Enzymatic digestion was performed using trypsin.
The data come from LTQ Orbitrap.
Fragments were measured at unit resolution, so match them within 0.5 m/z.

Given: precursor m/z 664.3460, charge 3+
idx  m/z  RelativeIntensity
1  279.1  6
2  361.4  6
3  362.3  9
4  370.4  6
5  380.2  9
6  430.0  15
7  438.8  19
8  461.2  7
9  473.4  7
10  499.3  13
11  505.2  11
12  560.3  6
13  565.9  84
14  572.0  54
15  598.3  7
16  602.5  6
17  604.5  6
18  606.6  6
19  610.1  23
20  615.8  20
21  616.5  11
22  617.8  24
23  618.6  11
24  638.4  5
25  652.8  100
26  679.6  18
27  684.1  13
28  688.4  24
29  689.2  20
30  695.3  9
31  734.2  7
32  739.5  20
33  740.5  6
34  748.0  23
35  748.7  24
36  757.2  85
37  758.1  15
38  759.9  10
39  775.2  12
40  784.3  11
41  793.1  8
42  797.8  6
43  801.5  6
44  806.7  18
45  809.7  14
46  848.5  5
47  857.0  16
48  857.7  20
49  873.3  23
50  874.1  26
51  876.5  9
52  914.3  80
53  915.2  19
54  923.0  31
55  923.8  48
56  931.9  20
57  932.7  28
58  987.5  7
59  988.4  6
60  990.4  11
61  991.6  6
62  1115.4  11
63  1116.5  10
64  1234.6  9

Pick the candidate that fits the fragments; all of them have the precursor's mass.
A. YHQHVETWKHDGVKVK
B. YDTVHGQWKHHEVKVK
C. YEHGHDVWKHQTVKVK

(B)
The matched b and y ions number 7 for A, 22 for B and 10 for C.

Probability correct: 99%
Identified fragments: 473.4 [y4]; 602.5 [y5]; 739.5 [y6]; 370.4 [y6^2]; 876.5 [y7]; 438.8 [y7^2]; 688.4 [y11^2]; 757.2 [y12^2]; 505.2 [y12^3]; 806.7 [y13^2]; 857.0 [y14^2]; 572.0 [y14^3]; 279.1 [b2]; 380.2 [b3]; 801.5 [b7]; 987.5 [b8]; 1115.4 [b9]; 695.3 [b11^2]; 759.9 [b12^2]; 809.7 [b13^2]; 873.3 [b14^2]; 923.0 [b15^2]; 615.8 [b15^3]; 748.0 [y12-H2O^2]; 461.2 [b4-H2O]; 598.3 [b5-H2O]; 784.3 [b7-NH3]; 1234.6 [b10-H2O]; 617.8 [b10-H2O^2]; 914.3 [y15^2 or b15-H2O^2]; 740.5 [y6+i]; 1116.5 [b9+i]